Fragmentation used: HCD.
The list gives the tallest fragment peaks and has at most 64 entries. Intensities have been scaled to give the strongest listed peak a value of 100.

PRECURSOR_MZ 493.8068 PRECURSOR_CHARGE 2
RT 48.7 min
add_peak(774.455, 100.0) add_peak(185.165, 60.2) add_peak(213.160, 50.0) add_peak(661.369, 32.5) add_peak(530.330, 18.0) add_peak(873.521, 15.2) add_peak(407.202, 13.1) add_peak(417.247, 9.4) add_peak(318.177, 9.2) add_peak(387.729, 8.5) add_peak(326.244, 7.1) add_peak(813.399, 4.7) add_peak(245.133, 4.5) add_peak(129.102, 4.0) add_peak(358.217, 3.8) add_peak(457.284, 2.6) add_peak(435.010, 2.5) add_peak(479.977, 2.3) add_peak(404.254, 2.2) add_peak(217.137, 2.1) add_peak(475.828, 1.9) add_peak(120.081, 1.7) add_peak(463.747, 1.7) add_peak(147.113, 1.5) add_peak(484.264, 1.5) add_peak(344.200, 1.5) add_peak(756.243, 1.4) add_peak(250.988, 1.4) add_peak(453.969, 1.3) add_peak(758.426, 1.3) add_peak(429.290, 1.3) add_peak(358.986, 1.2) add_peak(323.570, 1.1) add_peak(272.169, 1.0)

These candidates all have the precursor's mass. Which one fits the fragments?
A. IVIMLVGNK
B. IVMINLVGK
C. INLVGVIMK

Best fit: A
Count the b and y ions that match: 11 for A, 8 for B and 2 for C.

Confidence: confident
Annotation: 774.455 is y7+; 185.165 is a2+; 213.160 is b2+; 661.369 is y6+; 530.330 is y5+; 873.521 is y8+; 417.247 is y4+; 318.177 is y3+; 387.729 is y7++; 326.244 is b3+; 245.133 is int(IM); 129.102 is y1-H2O+; 358.217 is int(IML); 457.284 is b4+; 217.137 is int(IM-CO); 147.113 is y1+; 344.200 is int(VIM); 429.290 is a4+